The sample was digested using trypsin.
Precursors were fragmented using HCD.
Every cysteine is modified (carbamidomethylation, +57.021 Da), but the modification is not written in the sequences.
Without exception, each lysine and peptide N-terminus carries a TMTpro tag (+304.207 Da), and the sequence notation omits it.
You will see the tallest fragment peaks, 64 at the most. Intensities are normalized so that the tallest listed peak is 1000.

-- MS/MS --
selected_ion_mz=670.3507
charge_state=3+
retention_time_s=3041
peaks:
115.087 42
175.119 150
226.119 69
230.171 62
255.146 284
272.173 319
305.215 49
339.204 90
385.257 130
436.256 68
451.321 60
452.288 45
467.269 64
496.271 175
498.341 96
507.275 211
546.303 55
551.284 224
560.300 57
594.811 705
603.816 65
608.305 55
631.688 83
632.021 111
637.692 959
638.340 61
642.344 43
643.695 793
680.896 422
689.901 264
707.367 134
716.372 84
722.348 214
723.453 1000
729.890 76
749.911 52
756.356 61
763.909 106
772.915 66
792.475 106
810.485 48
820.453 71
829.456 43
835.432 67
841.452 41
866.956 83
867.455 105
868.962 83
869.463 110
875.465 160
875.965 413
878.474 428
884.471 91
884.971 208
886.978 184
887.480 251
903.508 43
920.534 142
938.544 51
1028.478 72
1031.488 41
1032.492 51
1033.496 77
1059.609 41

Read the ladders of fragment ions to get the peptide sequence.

The precursor's neutral mass is 2008.030 Da, given m/z 670.3507 and charge 3+.

Stepping through the y ions from the C-terminus, beginning from water plus a proton (19.018):
y1 175.119: +156.101 = R
y2 272.173: +97.054 = P
y3 385.257: +113.084 = L/I
y4 498.341: +113.084 = L/I
y6 723.453: +225.112 = a gap that could be P + Q
From the end of the y ladder to the whole peptide (MH+): 1285.58 = an unassigned stretch

b series read N-terminus first; origin at a proton (1.007):
b1 436.256: +435.249 = M with the terminal +304.21
b2 551.284: +115.028 = D
b3 608.305: +57.021 = G
b4 722.348: +114.043 = N
b5 835.432: +113.084 = L/I

The complement of y 723.453 lies 451.16 from b 835.432: an unassigned stretch

Putting the steps together: MDGNL{451.16}{225.112}LLPR. This is not a full sequence. Mass does not tell L from I, so L stands for either.

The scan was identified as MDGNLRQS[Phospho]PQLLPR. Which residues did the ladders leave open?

- RQS[Phospho]: calculated 451.158, observed 451.16
- PQ: calculated 225.111, observed 225.112
The peptide's calculated mass is 2008.025 Da.

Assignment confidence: high, 99%
Marked peaks: 175.119 y1+, 226.119 internal PQ, 255.146 y2-NH3+, 272.173 y2+, 305.215 whole tag, 339.204 internal PQL, 385.257 y3+, 436.256 b1+, 452.288 internal PQLL, 496.271 b6++, 498.341 y4+, 551.284 b2+, 560.300 b7++, 594.811 b8-H3PO4++, 608.305 b3+, 637.692 p-H3PO4+++, 680.896 y12-H3PO4++, 707.367 b10-H3PO4++, 722.348 b4+, 723.453 y6+, 729.890 y12++, 756.356 b10++, 763.909 b11-H3PO4++, 792.475 y7-H3PO4+, 820.453 b12-H3PO4++, 835.432 b5+, 920.534 y8-H3PO4+